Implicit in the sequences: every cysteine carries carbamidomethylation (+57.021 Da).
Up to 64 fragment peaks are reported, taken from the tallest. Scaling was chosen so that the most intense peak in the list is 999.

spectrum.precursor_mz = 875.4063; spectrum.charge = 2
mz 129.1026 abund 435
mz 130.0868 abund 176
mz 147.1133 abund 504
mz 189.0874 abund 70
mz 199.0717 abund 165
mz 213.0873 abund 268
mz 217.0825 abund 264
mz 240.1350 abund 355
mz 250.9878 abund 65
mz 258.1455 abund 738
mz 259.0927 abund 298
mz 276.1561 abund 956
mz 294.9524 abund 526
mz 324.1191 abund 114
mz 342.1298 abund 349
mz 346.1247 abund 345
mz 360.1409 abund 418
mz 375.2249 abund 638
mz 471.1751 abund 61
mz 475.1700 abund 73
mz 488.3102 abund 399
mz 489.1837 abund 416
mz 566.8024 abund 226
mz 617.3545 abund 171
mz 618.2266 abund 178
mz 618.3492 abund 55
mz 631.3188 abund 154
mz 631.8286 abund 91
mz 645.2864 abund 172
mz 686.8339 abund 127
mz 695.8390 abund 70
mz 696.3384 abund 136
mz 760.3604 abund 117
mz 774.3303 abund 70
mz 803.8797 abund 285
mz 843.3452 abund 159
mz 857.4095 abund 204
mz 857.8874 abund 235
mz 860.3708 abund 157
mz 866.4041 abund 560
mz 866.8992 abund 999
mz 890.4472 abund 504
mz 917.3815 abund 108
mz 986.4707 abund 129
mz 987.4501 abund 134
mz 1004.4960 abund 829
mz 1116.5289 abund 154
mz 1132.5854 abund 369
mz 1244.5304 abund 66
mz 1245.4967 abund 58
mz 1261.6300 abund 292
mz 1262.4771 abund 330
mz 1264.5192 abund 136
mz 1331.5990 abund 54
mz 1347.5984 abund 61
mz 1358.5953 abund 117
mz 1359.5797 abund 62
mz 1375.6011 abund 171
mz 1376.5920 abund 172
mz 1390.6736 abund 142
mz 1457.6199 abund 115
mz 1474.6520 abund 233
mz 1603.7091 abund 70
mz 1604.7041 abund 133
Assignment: (+42.01)-TSEEEKNGSEELVEK
How sure: 0.99
Theoretical neutral mass: 1748.7952 Da
Precursor error: +1.6 ppm
From protein: Integrin-linked kinase-associated serine/threonine phosphatase 2C (ILKAP, Q9H0C8)
Protein positions: 81-95
Organism: Homo sapiens
Observed mass: 1748.798 Da
Residues whose order the peaks leave open: S9-E10
Ion assignments:
129.1026: y1-H2O
130.0868: y1-NH3
147.1133: y1
189.0874: int SE-CO
199.0717: int SE-H2O
213.0873: b2-H2O
217.0825: int SE
258.1455: y2-H2O
259.0927: int EE
276.1561: y2
342.1298: b3-H2O
346.1247: int SEE
360.1409: b3
375.2249: y3
471.1751: b4-H2O
475.1700: int SEEE
488.3102: y4
489.1837: b4
566.8024: y10++
617.3545: y5
618.2266: b5
631.3188: y11++
686.8339: y12-H2O++
695.8390: y12++
760.3604: y13++
803.8797: y14++
843.3452: b7-NH3
860.3708: b7
866.4041: precursor-H2O++
866.8992: precursor-NH3++
890.4472: y8
917.3815: b8
986.4707: y9-H2O
1004.4960: y9
1132.5854: y10
1261.6300: y11
1347.5984: a12
1375.6011: b12
1390.6736: y12
1457.6199: b13-NH3
1474.6520: b13
1603.7091: b14
1604.7041: b14 isotope

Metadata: Source organism: Homo sapiens. The proteins underwent trypsin digestion. Method used for fragmentation: HCD.